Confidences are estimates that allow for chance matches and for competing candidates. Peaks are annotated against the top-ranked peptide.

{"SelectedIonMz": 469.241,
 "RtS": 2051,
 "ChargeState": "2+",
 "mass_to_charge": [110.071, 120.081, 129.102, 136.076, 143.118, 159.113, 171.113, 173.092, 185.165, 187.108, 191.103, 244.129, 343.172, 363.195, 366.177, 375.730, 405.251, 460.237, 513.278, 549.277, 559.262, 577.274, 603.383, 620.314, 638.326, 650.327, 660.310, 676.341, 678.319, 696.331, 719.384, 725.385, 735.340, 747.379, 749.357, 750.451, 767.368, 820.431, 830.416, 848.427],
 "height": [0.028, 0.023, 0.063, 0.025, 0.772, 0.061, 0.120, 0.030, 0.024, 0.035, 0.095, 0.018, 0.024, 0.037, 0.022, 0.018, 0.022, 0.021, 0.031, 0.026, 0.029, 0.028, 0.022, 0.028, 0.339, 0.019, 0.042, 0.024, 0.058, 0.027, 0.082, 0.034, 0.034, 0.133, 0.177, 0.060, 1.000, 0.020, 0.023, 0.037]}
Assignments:
- 191.10: y2+ +TA
- 638.33: y6+
- 767.37: y7+ +E
- 171.11: b2+ +GI
- 513.28: b5+ +EGR
- 676.34: b6+ +Y
- 747.38: b7+ +A
- 848.43: b8+ +T
- 173.09: y2-H2O+
- 244.13: y3-H2O+
- 620.31: y6-H2O+
- 749.36: y7-H2O+
- 830.42: b8-H2O+
- 143.12: a2+
- 719.38: a7+
- 820.43: a8+
- 460.24: parent-H2O++
- 343.17: int(EGR)
- 136.08: imm(Y)
Proposed peptides:
1. GIEGRYATA - very strong
Modified residues: none
Cleavages seen: 6 of 8
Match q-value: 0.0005
Protein match: ATP synthase peripheral stalk subunit OSCP, mitochondrial (ATP5PO, P48047)
Observed mass: 936.467 Da
Order taken from the database: G1-I2, G4-R5

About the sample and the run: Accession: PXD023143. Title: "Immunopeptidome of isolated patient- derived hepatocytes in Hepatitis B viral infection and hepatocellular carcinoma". The sample was taken from Homo sapiens. The sample: extract: HLA-I bound peptides (immunoprecipitation). There was no protease digestion in this experiment. Instrument: Orbitrap Fusion Lumos, HCD.